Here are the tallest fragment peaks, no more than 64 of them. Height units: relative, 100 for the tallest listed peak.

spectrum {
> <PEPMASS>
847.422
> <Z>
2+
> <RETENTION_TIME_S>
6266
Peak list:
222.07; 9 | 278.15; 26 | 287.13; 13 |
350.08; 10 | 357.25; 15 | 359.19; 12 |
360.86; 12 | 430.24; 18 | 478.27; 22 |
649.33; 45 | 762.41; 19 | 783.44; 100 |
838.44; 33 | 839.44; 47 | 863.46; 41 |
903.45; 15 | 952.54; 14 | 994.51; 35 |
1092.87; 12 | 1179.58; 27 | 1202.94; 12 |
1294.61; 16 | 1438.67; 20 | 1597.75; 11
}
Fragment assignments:
ion	m/z
y(2)	278.15
y(4)	478.27
y(6)	649.33
y(7)	762.41
y(8)	863.46
y(9)	994.51
y(11)	1179.58
y(12)	1294.61
y(14)	1438.67
Hits: {"AALGSDGQMTLGNTVMK": "probable, 90%"}
Modified residues: none | Elemental formula: C69H120N20O25S2 | Calculated monoisotopic mass: 1692.8175 Da | Matched intensity: 43% | Backbone bonds with an ion: 9 of 16 | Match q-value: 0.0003 | Organism: Chlorobaculum tepidum

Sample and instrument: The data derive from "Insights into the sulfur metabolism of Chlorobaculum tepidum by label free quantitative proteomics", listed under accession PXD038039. Taxon: Chlorobaculum tepidum TLS. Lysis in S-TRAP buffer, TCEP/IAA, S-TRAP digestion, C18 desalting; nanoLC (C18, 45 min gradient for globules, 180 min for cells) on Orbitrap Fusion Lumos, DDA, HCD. Recorded for this sample: material: whole cell lysate; time: 40 hours post incubation. The protein sample was treated with trypsin for digestion. Fragmentation mode: HCD.